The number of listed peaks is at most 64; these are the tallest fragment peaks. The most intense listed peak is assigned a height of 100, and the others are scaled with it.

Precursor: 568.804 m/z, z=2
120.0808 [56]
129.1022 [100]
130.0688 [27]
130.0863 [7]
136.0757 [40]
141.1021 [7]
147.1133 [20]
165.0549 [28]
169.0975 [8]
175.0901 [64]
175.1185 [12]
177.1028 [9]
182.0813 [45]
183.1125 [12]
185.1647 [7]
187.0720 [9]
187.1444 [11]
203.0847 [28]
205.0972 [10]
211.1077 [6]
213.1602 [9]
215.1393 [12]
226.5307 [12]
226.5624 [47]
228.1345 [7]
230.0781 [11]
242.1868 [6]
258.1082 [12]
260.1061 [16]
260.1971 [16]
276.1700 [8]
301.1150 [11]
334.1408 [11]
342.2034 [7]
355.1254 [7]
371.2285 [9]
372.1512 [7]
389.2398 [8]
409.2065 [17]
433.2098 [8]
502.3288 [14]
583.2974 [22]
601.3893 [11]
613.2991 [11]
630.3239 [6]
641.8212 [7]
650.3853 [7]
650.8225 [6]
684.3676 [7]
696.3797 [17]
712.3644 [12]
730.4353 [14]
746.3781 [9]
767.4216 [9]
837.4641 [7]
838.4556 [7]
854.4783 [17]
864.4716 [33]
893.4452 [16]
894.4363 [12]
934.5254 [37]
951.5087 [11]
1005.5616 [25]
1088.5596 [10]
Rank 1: MAGFEVIELK
Confidence: 0.99
Monoisotopic mass: 1135.5947 Da
Bonds covered: 9 of 9
Residues whose order the peaks leave open: none
Labelled peaks:
120.0808 [56] (imm(F))
129.1022 [100] (y1-18)
130.0688 [27] (unassigned)
130.0863 [7] (y1-17)
136.0757 [40] (unassigned)
141.1021 [7] (unassigned)
147.1133 [20] (y1)
165.0549 [28] (unassigned)
169.0975 [8] (unassigned)
175.0901 [64] (a2)
175.1185 [12] (unassigned)
177.1028 [9] (unassigned)
182.0813 [45] (unassigned)
183.1125 [12] (unassigned)
185.1647 [7] (unassigned)
187.0720 [9] (unassigned)
187.1444 [11] (unassigned)
203.0847 [28] (b2)
205.0972 [10] (unassigned)
211.1077 [6] (unassigned)
213.1602 [9] (unassigned)
215.1393 [12] (unassigned)
226.5307 [12] (unassigned)
226.5624 [47] (unassigned)
228.1345 [7] (unassigned)
230.0781 [11] (unassigned)
242.1868 [6] (y2-18)
258.1082 [12] (unassigned)
260.1061 [16] (b3)
260.1971 [16] (y2)
276.1700 [8] (unassigned)
301.1150 [11] (unassigned)
334.1408 [11] (internal GFE)
342.2034 [7] (internal EVI)
355.1254 [7] (unassigned)
371.2285 [9] (y3-18)
372.1512 [7] (unassigned)
389.2398 [8] (y3)
409.2065 [17] (unassigned)
433.2098 [8] (internal GFEV)
502.3288 [14] (y4)
583.2974 [22] (unassigned)
601.3893 [11] (y5)
613.2991 [11] (unassigned)
630.3239 [6] (unassigned)
641.8212 [7] (unassigned)
650.3853 [7] (unassigned)
650.8225 [6] (unassigned)
684.3676 [7] (unassigned)
696.3797 [17] (unassigned)
712.3644 [12] (unassigned)
730.4353 [14] (y6)
746.3781 [9] (unassigned)
767.4216 [9] (unassigned)
837.4641 [7] (unassigned)
838.4556 [7] (unassigned)
854.4783 [17] (unassigned)
864.4716 [33] (unassigned)
893.4452 [16] (unassigned)
894.4363 [12] (unassigned)
934.5254 [37] (y8)
951.5087 [11] (unassigned)
1005.5616 [25] (y9)
1088.5596 [10] (unassigned)

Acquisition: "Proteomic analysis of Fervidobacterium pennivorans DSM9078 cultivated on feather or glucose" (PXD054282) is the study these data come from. This one is from Fervidobacterium pennivorans DSM 9078. Experimental condition: strain: DSM 9078; genome: CP003260. Proteins were digested with trypsin. The experiment used Orbitrap Exploris 480 as its mass spectrometer.